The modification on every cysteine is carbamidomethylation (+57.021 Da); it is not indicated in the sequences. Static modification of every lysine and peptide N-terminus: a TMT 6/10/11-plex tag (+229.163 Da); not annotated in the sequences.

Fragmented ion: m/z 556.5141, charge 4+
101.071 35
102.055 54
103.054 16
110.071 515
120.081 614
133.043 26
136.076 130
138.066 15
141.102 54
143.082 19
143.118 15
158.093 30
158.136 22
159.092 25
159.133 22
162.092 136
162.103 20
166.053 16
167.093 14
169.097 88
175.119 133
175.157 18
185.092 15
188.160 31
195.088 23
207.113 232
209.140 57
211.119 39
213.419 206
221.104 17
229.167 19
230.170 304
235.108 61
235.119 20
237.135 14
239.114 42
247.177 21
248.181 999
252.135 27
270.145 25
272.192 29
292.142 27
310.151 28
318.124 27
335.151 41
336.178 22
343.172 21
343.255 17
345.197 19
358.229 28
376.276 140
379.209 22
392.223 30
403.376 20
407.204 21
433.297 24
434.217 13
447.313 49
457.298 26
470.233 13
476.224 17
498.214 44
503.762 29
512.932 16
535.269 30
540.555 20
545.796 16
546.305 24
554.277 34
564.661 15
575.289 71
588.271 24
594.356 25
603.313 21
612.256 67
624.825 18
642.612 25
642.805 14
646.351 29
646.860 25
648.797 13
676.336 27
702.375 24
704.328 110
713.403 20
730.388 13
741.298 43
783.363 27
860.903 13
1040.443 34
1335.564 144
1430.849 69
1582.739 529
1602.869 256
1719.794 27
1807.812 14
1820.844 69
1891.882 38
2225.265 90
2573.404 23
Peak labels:
mz,ion
102.06,imm. E
110.07,imm. H
120.08,imm. F
133.04,imm. C(cam)
136.08,imm. Y
158.09,y(1)-NH3
175.12,y(1)
230.17,whole tag
252.14,internal-PAT-H2O
270.15,internal-PAT
292.14,internal-ATH-H2O
310.15,internal-ATH
318.12,y(2)-NH3
335.15,y(2)
407.20,internal-PATH
498.21,y(3)
612.26,y(4)
741.30,y(5)
1040.44,y(8)
1335.56,y(11)-H2O
Interpretation: FSPATHPSEGLEENYCR
Confidence in the match: 0.90
Monoisotopic mass: 2222.0265 Da | Precursor error: +0.3 ppm | Backbone bonds with an ion: 6 of 16 | Order not shown by the fragments: F1-E9, G10-E12

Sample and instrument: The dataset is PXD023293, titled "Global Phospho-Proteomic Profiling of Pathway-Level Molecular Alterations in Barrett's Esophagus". Origin (species): Homo sapiens. Conditions of this sample: material: esophageal biopsy; multiplexed: Barrett's esophagus, paired adjacent normal and non-Barrett's control biopsies. Protease used: trypsin. Recorded on Q Exactive HF-X. Charge deconvolution was applied to those fragments whose charge was readable.